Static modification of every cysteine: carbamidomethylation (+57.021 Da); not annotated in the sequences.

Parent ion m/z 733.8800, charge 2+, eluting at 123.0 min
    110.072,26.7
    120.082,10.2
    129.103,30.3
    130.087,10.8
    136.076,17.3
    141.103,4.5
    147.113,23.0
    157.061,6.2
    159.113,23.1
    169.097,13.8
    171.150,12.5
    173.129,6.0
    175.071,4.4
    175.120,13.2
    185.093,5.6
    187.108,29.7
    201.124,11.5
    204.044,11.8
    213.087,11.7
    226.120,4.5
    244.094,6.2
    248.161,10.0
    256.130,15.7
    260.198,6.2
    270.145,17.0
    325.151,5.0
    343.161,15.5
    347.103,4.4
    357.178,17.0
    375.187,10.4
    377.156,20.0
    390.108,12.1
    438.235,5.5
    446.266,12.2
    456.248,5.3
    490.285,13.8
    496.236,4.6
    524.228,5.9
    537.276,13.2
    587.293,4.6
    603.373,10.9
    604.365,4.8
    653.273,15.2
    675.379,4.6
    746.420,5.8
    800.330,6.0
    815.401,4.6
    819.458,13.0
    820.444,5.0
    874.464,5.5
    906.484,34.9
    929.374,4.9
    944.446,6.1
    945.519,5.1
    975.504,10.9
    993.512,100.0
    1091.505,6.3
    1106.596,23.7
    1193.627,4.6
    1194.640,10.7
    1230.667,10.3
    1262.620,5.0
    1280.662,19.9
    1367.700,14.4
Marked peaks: y1+ +K 147.11 | y2+ +L 260.20 | y4+ +TE 490.29 | y5+ +L 603.37 | y7+ +SE 819.46 | y8+ +S 906.48 | y9+ +S 993.51 | y10+ +L 1106.60 | y11+ +S 1193.63 | y12+ +S 1280.66 | y13+ +S 1367.70 | b2+ +VS 187.11 | y1-H2O+ 129.10 | y1-NH3+ 130.09 | y9-H2O+ 975.50 | b2-H2O+ 169.10 | b3-H2O+ 256.13 | b4-H2O+ 343.16 | b5-H2O+ 456.25 | a2+ 159.11 | internal-SS-H2O 157.06 | internal-SL-CO 173.13 | internal-SS 175.07 | internal-SL 201.12 | internal-SSSL 375.19
Sequence: VSSSLSSSELTELK [probable]
Calculated monoisotopic mass: 1465.7512 Da
Bond coverage: 11 of 13
Species: Homo sapiens
Measured neutral mass: 1465.745 Da

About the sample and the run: Origin (species): Homo sapiens. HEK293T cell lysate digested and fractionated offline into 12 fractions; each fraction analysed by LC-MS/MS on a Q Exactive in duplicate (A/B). Sample conditions: strain: HEK293T; material: cells; method: Q Exactive, data-dependent MS/MS. These are HCD spectra.